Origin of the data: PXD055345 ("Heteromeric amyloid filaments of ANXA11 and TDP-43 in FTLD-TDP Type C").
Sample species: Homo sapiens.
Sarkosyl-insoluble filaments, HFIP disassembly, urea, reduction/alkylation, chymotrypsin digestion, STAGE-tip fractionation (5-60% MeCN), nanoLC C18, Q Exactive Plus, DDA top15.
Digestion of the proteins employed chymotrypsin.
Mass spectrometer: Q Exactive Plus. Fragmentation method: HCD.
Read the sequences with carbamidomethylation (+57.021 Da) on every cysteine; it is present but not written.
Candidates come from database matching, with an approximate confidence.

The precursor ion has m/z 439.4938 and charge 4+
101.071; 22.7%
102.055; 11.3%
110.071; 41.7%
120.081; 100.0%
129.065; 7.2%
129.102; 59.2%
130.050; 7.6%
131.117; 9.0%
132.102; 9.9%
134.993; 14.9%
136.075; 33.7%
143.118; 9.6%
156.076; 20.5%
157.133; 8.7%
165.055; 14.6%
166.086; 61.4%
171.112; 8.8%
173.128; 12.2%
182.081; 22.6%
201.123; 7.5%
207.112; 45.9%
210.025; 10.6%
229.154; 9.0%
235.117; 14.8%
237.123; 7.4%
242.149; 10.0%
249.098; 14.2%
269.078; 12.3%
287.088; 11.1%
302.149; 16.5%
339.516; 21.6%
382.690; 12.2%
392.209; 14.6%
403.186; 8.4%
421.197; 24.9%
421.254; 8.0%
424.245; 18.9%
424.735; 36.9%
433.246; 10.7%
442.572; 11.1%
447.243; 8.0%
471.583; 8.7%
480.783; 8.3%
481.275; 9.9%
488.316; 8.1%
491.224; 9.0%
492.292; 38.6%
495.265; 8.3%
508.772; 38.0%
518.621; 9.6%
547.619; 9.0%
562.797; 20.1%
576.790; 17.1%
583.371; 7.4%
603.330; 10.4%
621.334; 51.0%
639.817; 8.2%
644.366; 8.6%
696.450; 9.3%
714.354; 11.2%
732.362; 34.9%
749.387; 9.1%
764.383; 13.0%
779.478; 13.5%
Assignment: QHLEKSAVLQEARVF
Chance of being right: 99%
Modified residues: none
Chemical formula: C78H127N23O23
Calculated mass: 1753.9475 Da
Cleavages seen: 7 of 14
Protein's organism: Homo sapiens
Measured neutral mass: 1753.946 Da
Peak assignments:
- 166.086: y1
- 421.254: y3
- 492.292: y4
- 621.334: y5
- 749.387: y6
- 481.275: y8²⁺
- 447.243: b8²⁺
- 732.362: y6-NH3
- 249.098: b2-NH3
- 491.224: b4-NH3
- 101.071: a1
- 102.055: Imm-E
- 110.071: Imm-H
- 120.081: Imm-F